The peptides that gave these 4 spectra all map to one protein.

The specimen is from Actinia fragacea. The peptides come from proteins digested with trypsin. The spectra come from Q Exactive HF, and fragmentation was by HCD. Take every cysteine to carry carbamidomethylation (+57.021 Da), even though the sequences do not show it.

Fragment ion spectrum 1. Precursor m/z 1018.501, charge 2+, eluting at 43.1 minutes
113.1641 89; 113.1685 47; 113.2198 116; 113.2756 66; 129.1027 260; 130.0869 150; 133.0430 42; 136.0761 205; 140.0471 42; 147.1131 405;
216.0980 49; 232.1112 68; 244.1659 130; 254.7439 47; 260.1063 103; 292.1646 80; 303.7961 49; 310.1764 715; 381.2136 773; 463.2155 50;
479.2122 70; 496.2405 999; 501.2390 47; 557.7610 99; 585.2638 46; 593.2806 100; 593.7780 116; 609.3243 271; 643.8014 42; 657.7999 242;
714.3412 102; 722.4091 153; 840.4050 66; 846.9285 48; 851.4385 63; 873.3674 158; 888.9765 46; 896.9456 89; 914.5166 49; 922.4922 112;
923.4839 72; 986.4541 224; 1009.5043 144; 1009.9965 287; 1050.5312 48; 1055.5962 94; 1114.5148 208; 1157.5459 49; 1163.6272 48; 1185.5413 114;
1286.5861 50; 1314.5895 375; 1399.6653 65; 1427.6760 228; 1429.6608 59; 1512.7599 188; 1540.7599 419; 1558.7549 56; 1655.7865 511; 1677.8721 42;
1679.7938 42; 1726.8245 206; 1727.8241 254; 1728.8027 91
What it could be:
1. SQERENELQAELLN[Deamidated]AYK (prob. 99%)
Explained peaks: [(129.1027, "y1-H2O"), (130.0869, "y1-NH3"), (136.0761, "imm. Y"), (147.1131, "y1"), (216.0980, "b2"), (292.1646, "y2-H2O"), (310.1764, "y2"), (381.2136, "y3"), (463.2155, "int. LN[Deamidated]AY"), (479.2122, "y4-NH3"), (496.2405, "y4"), (501.2390, "b4"), (557.7610, "b9²⁺"), (593.2806, "b10²⁺"), (593.7780, "b10²⁺ M+1"), (609.3243, "y5"), (657.7999, "b11²⁺"), (714.3412, "b12²⁺"), (722.4091, "y6"), (873.3674, "b7"), (922.4922, "y8"), (986.4541, "b8"), (1009.5043, "prec-H2O²⁺"), (1009.9965, "prec-NH3²⁺"), (1114.5148, "b9"), (1163.6272, "y10"), (1185.5413, "b10"), (1314.5895, "b11"), (1427.6760, "b12"), (1512.7599, "a13"), (1540.7599, "b13"), (1655.7865, "b14"), (1726.8245, "b15"), (1727.8241, "b15 M+1")]

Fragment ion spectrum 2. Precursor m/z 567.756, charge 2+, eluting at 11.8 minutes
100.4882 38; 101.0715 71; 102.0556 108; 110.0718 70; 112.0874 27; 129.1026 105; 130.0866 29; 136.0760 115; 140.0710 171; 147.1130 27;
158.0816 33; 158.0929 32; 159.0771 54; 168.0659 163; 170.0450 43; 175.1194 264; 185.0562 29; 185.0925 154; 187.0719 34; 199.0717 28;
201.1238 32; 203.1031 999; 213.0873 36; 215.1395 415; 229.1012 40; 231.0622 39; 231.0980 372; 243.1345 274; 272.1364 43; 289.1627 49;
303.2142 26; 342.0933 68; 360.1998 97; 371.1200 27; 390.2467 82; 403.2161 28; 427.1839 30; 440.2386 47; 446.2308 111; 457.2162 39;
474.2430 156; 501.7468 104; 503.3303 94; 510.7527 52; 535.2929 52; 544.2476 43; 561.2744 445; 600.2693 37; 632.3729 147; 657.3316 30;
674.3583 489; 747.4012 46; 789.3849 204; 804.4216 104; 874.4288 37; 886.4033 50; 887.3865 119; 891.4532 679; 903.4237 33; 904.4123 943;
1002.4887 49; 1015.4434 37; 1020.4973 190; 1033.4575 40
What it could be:
1. TEN[Deamidated]DLSNANR (prob. 99%)
Explained peaks: [(102.0556, "imm. E"), (112.0874, "imm. R-NH3"), (158.0929, "y1-NH3"), (175.1194, "y1"), (201.1238, "int. LS"), (203.1031, "a2"), (213.0873, "b2-H2O"), (231.0622, "int. N[Deamidated]D"), (231.0980, "b2"), (272.1364, "y2-NH3"), (289.1627, "y2"), (360.1998, "y3"), (457.2162, "y4-NH3"), (474.2430, "y4"), (544.2476, "y5-NH3"), (561.2744, "y5"), (657.3316, "y6-NH3"), (674.3583, "y6"), (789.3849, "y7"), (886.4033, "y8-H2O"), (887.3865, "y8-NH3"), (904.4123, "y8"), (1015.4434, "y9-H2O"), (1033.4575, "y9")]

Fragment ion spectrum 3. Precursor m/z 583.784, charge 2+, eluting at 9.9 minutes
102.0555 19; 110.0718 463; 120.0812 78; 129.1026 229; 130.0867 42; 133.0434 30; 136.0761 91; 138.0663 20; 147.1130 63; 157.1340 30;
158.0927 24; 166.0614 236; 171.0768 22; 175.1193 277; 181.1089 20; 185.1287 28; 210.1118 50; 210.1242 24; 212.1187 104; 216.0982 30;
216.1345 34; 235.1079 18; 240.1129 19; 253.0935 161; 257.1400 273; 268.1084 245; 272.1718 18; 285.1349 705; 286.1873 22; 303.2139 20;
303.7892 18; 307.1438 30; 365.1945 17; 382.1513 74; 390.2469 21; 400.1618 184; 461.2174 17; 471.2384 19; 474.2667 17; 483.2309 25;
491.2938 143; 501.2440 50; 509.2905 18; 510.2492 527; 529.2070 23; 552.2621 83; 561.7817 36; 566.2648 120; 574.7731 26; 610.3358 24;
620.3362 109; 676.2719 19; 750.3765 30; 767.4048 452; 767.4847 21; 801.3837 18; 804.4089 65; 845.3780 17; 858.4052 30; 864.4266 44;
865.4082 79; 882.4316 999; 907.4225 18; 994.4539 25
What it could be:
1. FHDFETSKR (prob. 99%)
Explained peaks: [(102.0555, "imm. E"), (110.0718, "imm. H"), (120.0812, "imm. F"), (158.0927, "y1-NH3"), (175.1193, "y1"), (216.1345, "int. SK"), (253.0935, "int. HD"), (257.1400, "a2"), (285.1349, "b2"), (286.1873, "y2-NH3"), (303.2139, "y2"), (382.1513, "b3-H2O"), (390.2469, "y3"), (400.1618, "b3"), (474.2667, "y4-NH3"), (491.2938, "y4"), (501.2440, "y8-H2O²⁺"), (510.2492, "y8²⁺"), (529.2070, "int. HDFE"), (574.7731, "prec-H2O²⁺"), (620.3362, "y5"), (676.2719, "b5"), (750.3765, "y6-NH3"), (767.4048, "y6"), (864.4266, "y7-H2O"), (865.4082, "y7-NH3"), (882.4316, "y7")]

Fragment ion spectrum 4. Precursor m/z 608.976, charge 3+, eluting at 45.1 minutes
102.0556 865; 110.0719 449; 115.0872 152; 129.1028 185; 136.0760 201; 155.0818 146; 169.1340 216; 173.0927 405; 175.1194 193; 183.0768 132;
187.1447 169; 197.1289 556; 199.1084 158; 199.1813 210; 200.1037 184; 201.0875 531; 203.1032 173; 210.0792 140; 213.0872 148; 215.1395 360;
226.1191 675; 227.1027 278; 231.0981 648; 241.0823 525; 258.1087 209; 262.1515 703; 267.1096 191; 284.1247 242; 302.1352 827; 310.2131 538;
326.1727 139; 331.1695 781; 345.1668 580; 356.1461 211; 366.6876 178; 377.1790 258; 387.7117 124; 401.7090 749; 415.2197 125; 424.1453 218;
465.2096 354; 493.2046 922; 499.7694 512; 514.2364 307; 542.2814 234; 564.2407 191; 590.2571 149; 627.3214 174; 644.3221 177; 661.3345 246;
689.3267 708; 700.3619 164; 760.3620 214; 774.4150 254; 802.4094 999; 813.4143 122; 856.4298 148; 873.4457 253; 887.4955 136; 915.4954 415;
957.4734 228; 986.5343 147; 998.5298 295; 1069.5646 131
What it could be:
1. AEPQITDLTTQLHN[Deamidated]SR (prob. 99%)
Explained peaks: [(102.0556, "imm. E"), (110.0719, "imm. H"), (173.0927, "a2"), (175.1194, "y1"), (183.0768, "b2-H2O"), (201.0875, "b2"), (262.1515, "y2"), (377.1790, "y3"), (514.2364, "y4"), (542.2814, "y14³⁺"), (627.3214, "y5"), (700.3619, "y12²⁺"), (856.4298, "y7"), (957.4734, "y8")]

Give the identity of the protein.
Major antigen-like (LOC116302485, A0A6P8ILG1, Actinia tenebrosa).